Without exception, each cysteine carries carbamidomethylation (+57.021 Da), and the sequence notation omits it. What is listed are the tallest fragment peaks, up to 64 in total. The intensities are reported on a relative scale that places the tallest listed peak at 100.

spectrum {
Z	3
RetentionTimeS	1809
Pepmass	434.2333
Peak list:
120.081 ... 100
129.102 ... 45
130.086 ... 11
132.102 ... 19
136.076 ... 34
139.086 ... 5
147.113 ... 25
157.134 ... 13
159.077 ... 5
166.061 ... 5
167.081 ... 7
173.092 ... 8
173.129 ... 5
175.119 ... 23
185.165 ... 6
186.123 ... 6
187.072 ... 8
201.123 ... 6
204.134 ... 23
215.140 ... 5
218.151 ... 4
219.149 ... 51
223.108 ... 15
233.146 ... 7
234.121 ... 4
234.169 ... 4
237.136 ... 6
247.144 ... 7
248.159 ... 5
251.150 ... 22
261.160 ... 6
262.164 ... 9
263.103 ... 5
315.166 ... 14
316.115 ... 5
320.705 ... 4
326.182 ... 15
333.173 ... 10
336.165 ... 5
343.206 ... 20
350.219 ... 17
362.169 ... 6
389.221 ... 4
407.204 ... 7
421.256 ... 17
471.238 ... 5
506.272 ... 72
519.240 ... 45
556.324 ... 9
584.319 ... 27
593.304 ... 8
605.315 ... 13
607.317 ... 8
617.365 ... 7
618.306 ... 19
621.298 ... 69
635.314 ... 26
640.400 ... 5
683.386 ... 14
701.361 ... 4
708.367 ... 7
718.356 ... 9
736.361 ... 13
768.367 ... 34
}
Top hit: IHVAYVVGEEGK
Conf.: very strong
Mods: none | Chemical formula: C59H93N15O18 | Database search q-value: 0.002 | Neutral mass: 1299.678 Da
Fragment assignments: 147.11 (y1), 204.13 (y2), 333.17 (y3), 519.24 (y5), 618.31 (y6), 251.15 (b2), 350.22 (b3), 421.26 (b4), 584.32 (b5), 683.39 (b6), 129.10 (y1-H2O), 130.09 (y1-NH3), 186.12 (y2-H2O), 315.17 (y3-H2O), 556.32 (a5), 316.12 (internal-GEE), 471.24 (internal-HVAY), 136.08 (Imm-Y)

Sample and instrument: The proteins had been digested by trypsin. Instrument = Orbitrap Exploris 480; fragmentation = HCD.